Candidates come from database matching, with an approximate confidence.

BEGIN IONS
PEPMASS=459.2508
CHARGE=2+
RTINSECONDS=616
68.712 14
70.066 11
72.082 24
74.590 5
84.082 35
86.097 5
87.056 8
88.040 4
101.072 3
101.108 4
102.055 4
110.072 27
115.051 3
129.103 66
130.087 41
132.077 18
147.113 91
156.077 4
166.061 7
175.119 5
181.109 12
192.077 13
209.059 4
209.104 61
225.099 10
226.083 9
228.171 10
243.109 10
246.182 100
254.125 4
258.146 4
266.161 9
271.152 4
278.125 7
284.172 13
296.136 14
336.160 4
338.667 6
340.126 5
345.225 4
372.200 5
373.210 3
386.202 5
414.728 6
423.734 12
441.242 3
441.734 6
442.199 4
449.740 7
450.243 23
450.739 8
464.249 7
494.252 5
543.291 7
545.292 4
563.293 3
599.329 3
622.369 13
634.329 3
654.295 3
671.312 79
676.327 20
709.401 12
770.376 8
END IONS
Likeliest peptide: AHSPQIHK, 0.99
Modified residues: none
Calculated monoisotopic mass: 916.4879 Da
Matched intensity: 52%
Protein match: Large ribosomal subunit protein uL30m (Mrpl30, Q9D7N6)
Location: 94-101
Observed mass: 916.487 Da
Order taken from the database: P4-I6
Peak identities:
ion	m/z
imm P	70.066
imm K-NH3	84.082
imm L/I	86.097
imm Q	101.072
imm K	101.108
imm H	110.072
y1-H2O	129.103
y1-NH3	130.087
y1	147.113
a2	181.109
b2	209.104
y2-H2O	266.161
b3-H2O	278.125
y2	284.172
b3	296.136
b7++	386.202
y7-H2O++	414.728
y7++	423.734
precursor-H2O++	450.243
precursor-NH3++	450.739
y5	622.369
b6	634.329
y6	709.401

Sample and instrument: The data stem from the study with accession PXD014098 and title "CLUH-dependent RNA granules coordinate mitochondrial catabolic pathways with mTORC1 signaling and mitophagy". This one is from Mus musculus. The sample: material: primary hepatocytes; genotype: liver-specific Cluh knockout. Digestion was done with trypsin. Mass spectrometer Q Exactive, fragmentation HCD.